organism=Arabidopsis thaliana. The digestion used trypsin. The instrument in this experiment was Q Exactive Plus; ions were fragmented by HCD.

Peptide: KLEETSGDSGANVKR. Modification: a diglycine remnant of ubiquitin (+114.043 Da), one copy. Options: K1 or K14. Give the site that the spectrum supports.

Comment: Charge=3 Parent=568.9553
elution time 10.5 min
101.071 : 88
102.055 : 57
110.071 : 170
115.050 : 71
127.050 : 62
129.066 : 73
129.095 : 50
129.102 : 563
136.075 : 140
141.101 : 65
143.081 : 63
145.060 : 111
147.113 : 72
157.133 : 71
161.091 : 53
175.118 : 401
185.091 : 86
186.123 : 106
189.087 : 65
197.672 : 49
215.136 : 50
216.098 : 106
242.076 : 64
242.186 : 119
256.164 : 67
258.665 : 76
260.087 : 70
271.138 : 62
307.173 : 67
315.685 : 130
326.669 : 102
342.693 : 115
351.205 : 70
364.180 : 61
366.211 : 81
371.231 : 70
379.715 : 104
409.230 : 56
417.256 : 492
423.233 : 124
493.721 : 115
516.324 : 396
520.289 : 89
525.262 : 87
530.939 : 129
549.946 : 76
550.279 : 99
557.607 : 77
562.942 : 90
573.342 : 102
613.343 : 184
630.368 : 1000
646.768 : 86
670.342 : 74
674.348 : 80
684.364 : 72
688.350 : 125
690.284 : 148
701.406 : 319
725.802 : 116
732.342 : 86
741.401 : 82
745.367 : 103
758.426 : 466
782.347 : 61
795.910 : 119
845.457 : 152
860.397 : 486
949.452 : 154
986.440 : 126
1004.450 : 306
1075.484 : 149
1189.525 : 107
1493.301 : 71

The modification is assigned to K14: KLEETSGDSGANVK[GG]R. Checked against y2 at 417.256, y4 at 630.368 and b8 at 860.397: K14 fits, no fit for K1.

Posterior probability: 99%
Peaks accounted for: y1 175.118 | y2 417.256 | y3 516.324 | y3²⁺ 258.665 | y4 630.368 | y4²⁺ 315.685 | y5 701.406 | y5²⁺ 351.205 | y6 758.426 | y6²⁺ 379.715 | y7 845.457 | y7²⁺ 423.233 | y13²⁺ 732.342 | b2 242.186 | b3 371.231 | b6 688.350 | b7 745.367 | b8 860.397 | b10 1004.450 | b11 1075.484 | b12 1189.525 | y4-NH3 613.343 | y4-NH3²⁺ 307.173 | y5-NH3²⁺ 342.693 | y6-NH3 741.401 | b6-H2O 670.342 | b7-H2O²⁺ 364.180 | b10-H2O 986.440 | b10-H2O²⁺ 493.721 | int GA-CO 101.071 | int SG-H2O 127.050 | int GA 129.066 | int SG 145.060 | int TS-CO 161.091 | int TS 189.087 | int SGA 216.098 | int SGD-H2O 242.076 | int SGD 260.087 | immonium E 102.055